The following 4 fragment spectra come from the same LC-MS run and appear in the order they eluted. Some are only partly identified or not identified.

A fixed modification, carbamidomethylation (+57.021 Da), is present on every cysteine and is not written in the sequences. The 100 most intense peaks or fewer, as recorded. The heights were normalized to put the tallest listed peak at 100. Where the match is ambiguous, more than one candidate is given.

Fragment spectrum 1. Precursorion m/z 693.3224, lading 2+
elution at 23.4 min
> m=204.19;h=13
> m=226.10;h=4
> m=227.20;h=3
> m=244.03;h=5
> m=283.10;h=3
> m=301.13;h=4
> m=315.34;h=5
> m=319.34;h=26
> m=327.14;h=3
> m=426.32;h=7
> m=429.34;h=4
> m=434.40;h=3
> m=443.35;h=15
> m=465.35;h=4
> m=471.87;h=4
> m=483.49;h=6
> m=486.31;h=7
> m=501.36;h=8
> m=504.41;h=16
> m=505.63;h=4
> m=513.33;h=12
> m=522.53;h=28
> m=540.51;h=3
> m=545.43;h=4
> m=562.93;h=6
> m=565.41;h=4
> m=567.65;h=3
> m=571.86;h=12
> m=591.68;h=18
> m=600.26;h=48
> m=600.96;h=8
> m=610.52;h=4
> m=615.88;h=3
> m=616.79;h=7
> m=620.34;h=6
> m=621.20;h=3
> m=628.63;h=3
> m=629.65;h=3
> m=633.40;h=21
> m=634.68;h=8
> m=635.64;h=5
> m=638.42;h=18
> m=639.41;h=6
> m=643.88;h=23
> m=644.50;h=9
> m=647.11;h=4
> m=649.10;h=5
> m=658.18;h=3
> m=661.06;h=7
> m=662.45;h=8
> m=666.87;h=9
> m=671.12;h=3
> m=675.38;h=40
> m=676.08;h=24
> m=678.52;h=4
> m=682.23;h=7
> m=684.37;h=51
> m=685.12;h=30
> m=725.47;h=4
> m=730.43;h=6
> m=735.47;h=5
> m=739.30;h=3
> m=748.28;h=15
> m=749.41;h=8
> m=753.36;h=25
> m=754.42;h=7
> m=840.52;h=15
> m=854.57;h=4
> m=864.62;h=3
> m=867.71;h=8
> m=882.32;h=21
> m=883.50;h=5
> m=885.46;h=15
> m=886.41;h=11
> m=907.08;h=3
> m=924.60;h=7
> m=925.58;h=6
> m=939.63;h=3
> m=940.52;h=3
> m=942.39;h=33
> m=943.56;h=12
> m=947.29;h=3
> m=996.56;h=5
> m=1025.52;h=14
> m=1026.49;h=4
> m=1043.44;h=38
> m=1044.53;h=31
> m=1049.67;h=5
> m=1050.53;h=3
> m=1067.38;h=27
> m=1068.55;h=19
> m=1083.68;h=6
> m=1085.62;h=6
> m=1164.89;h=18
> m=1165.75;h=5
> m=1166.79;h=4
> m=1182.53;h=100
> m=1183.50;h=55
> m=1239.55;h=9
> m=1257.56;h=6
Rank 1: VSGVTGHDEGQN(+0.98)GK
Match confidence: 99%
Ions assigned:
| m/z | ion |
|---|---|
| 204.19 | y2 |
| 226.10 | b3-18 |
| 244.03 | b3 |
| 301.13 | y3-18 |
| 315.34 | a4 |
| 319.34 | y3 |
| 426.32 | b5-18 |
| 443.35 | y8^2+ |
| 486.31 | y5-18 |
| 501.36 | b6 |
| 504.41 | y5 |
| 513.33 | y10-18^2+ |
| 522.53 | y10^2+ |
| 571.86 | y11^2+ |
| 600.26 | y12^2+ |
| 633.40 | y6 |
| 638.42 | b7 |
| 639.41 | b7 isotope |
| 643.88 | y13^2+ |
| 684.37 | precursor-18^2+ |
| 735.47 | b8-18 |
| 748.28 | y7 |
| 749.41 | y7 isotope |
| 753.36 | b8 |
| 754.42 | b8 isotope |
| 882.32 | b9 |
| 883.50 | b9 isotope |
| 885.46 | y8 |
| 886.41 | y8 isotope |
| 942.39 | y9 |
| 943.56 | y9 isotope |
| 1025.52 | y10-18 |
| 1043.44 | y10 |
| 1044.53 | y10 isotope |
| 1067.38 | b11 |
| 1068.55 | b11 isotope |
| 1182.53 | b12 |
| 1183.50 | b12 isotope |
| 1239.55 | b13 |

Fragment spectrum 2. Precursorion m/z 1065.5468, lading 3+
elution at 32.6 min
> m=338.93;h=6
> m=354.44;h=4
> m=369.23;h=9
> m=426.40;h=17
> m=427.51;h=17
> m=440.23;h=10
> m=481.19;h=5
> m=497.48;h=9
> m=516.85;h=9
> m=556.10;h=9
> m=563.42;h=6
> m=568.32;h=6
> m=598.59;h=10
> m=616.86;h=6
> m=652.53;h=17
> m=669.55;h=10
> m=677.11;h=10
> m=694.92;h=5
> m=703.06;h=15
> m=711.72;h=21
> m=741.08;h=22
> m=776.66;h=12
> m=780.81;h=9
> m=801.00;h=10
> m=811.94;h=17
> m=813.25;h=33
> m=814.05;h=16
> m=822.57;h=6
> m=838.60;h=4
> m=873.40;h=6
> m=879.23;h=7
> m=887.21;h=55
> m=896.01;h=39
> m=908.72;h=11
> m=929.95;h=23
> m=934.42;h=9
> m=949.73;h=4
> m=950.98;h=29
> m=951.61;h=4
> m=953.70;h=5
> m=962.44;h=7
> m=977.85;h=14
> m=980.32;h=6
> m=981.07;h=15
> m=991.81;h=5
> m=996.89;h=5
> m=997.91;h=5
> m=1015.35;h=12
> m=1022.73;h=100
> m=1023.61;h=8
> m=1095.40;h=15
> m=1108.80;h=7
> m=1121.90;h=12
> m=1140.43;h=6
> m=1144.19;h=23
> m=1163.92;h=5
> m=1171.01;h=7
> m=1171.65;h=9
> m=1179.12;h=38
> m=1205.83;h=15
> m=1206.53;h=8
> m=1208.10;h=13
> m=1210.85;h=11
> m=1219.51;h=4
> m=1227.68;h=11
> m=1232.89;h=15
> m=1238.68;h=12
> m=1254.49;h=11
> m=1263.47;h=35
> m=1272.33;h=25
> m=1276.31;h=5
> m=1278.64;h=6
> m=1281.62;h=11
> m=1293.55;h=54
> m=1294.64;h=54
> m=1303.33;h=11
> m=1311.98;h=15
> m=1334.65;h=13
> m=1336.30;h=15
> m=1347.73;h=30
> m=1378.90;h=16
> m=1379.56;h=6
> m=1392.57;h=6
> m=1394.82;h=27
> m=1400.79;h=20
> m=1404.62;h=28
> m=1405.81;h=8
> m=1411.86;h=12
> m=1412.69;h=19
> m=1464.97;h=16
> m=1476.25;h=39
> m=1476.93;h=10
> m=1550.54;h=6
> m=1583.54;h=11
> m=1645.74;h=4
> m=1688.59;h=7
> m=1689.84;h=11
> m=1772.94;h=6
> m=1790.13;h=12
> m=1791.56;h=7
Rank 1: KHKEQGEAPAEQAPAAEKPAQ(+0.98)QEAPAEKPK
Match confidence: 60%
Not ruled out: KHKEQGEAPAEQAPAAEKPAQQ(+0.98)EAPAEKPK (confidence 25%); something else (confidence 15%)
Ions assigned (top candidate):
| m/z | ion |
|---|---|
| 669.55 | y6 |
| 703.06 | b13^2+ |
| 811.94 | y15^2+ |
| 813.25 | b16-18^2+ or b23-18^3+ |
| 822.57 | b16^2+ |
| 838.60 | y16-18^2+ |
| 887.21 | b17^2+ |
| 896.01 | y17^2+ |
| 950.98 | b18^2+ |
| 1095.40 | y21^2+ |
| 1144.19 | y22^2+ |
| 1163.92 | b22^2+ |
| 1179.12 | y23^2+ |
| 1263.47 | b24^2+ |
| 1294.64 | y12 |
| 1303.33 | b25-18^2+ |
| 1311.98 | b25^2+ |
| 1347.73 | b26^2+ |
| 1404.62 | b13 |
| 1405.81 | b13 isotope |
| 1476.25 | b28^2+ |

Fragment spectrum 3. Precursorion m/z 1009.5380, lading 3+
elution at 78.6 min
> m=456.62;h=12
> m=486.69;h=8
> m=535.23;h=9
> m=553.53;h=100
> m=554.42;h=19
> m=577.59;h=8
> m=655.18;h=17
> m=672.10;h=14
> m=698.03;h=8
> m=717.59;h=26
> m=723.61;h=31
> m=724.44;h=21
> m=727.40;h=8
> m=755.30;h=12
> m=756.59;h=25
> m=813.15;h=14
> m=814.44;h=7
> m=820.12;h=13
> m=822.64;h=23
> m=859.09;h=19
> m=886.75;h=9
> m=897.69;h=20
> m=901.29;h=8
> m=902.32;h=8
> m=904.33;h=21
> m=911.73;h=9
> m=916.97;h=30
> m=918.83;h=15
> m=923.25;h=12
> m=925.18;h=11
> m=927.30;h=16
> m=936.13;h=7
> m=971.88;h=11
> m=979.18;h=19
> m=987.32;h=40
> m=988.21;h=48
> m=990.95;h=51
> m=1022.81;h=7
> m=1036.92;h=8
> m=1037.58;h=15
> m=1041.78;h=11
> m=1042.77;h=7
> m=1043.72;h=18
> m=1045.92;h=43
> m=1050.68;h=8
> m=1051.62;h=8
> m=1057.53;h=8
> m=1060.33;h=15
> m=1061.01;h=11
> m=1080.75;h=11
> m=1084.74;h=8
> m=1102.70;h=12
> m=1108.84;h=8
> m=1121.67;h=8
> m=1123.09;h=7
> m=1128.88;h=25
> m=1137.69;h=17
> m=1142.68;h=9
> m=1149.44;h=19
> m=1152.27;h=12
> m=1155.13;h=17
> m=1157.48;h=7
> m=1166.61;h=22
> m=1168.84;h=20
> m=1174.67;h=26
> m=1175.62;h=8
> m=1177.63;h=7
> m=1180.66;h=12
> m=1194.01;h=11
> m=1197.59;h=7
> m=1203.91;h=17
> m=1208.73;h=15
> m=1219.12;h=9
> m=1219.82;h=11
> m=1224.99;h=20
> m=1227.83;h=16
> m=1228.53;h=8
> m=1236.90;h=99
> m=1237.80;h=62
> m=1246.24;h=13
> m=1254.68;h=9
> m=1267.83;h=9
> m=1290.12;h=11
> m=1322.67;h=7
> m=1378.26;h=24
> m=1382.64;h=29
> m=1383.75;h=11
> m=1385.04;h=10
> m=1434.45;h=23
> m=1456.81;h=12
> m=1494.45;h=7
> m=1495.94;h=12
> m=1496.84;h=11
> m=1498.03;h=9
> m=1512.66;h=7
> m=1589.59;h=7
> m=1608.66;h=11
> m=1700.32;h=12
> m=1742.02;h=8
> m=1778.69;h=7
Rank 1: VSQGEREMAADN(+0.98)KLLGQFDLVGLPPSPR with an M+1 precursor
Match confidence: 35%
Not ruled out: VSQ(+0.98)GEREMAADNKLLGQFDLVGLPPSPR with an M+1 precursor (confidence 35%); VSQGEREMAADNKLLGQ(+0.98)FDLVGLPPSPR with an M+1 precursor (confidence 10%); VSQGEREMAADNKLLGQFDLVGLPPSPR with an M+2 precursor (confidence 10%)
Ions assigned (top candidate):
| m/z | ion |
|---|---|
| 553.53 | y5 |
| 554.42 | y5 isotope |
| 723.61 | y7 |
| 822.64 | y8 or b15^2+ |
| 1045.92 | b19^2+ |
| 1050.68 | y10 |
| 1102.70 | b20^2+ |
| 1152.27 | b21^2+ |
| 1157.48 | b11-17 |
| 1174.67 | b11 |
| 1175.62 | b11 isotope |
| 1180.66 | b22^2+ or y11-17 |
| 1197.59 | y11 |
| 1236.90 | b23^2+ |
| 1495.94 | y14 |
| 1496.84 | y14 isotope |

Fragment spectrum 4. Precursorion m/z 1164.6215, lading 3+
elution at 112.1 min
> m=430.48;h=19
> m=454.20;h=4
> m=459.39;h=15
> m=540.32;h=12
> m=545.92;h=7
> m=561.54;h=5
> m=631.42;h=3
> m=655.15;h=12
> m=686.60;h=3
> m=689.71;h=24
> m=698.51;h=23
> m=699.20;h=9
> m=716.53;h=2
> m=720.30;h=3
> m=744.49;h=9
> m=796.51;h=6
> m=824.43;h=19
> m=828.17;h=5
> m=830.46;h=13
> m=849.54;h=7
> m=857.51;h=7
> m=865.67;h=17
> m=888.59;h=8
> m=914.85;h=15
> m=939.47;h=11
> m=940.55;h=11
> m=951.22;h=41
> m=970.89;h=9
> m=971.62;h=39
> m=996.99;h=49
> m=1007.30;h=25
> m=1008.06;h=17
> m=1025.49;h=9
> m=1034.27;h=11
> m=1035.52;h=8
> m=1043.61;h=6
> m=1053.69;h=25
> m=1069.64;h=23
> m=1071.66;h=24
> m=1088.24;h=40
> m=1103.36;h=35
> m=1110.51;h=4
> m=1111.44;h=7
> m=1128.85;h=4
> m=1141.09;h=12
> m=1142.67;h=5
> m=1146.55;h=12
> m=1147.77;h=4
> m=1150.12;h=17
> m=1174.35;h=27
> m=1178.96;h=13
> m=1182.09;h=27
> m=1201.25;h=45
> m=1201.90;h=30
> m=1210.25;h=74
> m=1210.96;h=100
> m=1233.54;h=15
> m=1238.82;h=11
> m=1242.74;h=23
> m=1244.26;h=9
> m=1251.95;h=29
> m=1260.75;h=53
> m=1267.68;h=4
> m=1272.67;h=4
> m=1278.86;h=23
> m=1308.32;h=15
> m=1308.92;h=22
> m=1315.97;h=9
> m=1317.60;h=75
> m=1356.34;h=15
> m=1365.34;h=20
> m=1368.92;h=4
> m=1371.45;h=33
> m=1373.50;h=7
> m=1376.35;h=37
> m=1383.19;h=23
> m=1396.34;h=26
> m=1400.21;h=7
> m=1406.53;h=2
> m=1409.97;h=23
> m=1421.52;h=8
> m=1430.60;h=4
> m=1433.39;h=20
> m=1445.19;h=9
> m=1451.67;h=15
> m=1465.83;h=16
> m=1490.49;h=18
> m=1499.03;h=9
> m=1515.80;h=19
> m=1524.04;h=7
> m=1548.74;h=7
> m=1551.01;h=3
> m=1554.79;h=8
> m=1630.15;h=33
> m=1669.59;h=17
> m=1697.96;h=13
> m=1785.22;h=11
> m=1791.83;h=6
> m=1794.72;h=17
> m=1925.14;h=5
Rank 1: AMLEDIAILTGGTVISEDLGIKLESVTLDM(+15.99)LGR with an M+2 precursor
Match confidence: 80%
Not ruled out: something else (confidence 20%)
Ions assigned:
| m/z | ion |
|---|---|
| 689.71 | y12^2+ |
| 720.30 | y6 |
| 744.49 | b7 |
| 857.51 | b8 |
| 888.59 | y16^2+ |
| 996.99 | y18^2+ |
| 1007.30 | y9 |
| 1043.61 | a10 |
| 1071.66 | b10 |
| 1110.51 | b11-18 |
| 1182.09 | y22^2+ |
| 1201.25 | y23-18^2+ |
| 1210.25 | y23^2+ |
| 1260.75 | y24^2+ |
| 1308.32 | y25-18^2+ |
| 1317.60 | y25^2+ |
| 1400.21 | y27-18^2+ |
| 1433.39 | b28-18^2+ |
| 1465.83 | y28^2+ |
| 1630.15 | b31^2+ |
| 1925.14 | b19-18 |

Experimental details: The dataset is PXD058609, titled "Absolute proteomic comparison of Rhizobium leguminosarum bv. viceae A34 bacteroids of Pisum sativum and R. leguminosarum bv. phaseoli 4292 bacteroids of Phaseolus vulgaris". Sample conditions: material: root nodule bacteroids. The digesting enzyme was trypsin. Setup: LTQ Orbitrap, CID. Low-resolution MS/MS; allow 0.5 m/z on fragment masses.